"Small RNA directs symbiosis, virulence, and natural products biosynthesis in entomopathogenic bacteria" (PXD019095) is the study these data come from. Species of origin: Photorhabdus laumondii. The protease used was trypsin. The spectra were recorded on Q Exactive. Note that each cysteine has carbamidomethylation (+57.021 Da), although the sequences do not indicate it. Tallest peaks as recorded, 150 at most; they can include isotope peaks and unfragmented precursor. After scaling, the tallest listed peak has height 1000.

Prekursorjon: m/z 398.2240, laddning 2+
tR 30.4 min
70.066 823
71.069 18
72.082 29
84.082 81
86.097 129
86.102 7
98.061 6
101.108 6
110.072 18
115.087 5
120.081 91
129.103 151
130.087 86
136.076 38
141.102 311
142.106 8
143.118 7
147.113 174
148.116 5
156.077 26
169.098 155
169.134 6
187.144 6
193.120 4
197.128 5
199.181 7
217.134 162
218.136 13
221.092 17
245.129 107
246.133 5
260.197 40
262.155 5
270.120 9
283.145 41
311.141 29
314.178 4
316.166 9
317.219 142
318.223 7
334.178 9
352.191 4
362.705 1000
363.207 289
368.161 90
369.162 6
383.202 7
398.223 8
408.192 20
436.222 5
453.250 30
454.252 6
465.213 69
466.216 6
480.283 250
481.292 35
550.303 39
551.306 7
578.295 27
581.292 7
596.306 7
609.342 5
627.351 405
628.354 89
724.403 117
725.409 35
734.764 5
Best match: APFYGLK [99%]
Molecular formula: C40H58N8O9 | Theoretical neutral mass: 794.4327 Da | Bond coverage: 6 of 6 | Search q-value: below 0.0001 | Order not fixed by the main ion series: none
Explained peaks: 362.705 y6++, 70.066 imm P, 627.351 y5, 141.102 a2, 363.207 y6++ isotope, 480.283 y4, 147.113 y1, 217.134 int PF-CO, 169.098 b2, 129.103 y1-H2O, 317.219 y3, 86.097 imm L/I, 724.403 y6, 245.129 int PF, 120.081 imm F, 368.161 int FYG, 628.354 y5 isotope, 130.087 y1-NH3, 84.082 imm K-NH3, 465.213 int PFYG, 283.145 int FY-CO, 260.197 y2, 136.076 imm Y, 725.409 y6 isotope, 481.292 y4 isotope, 311.141 int FY, 578.295 int PFYGL, 408.192 int PFY, 71.069 imm P isotope, 221.092 int YG, 218.136 int PF-CO isotope, 316.166 b3, 334.178 int YGL, 142.106 a2 isotope, 398.223 parent++, 318.223 y3 isotope, 466.216 int PFYG isotope, 369.162 int FYG isotope, 101.108 imm K, 246.133 int PF isotope, 148.116 y1 isotope, 314.178 y5++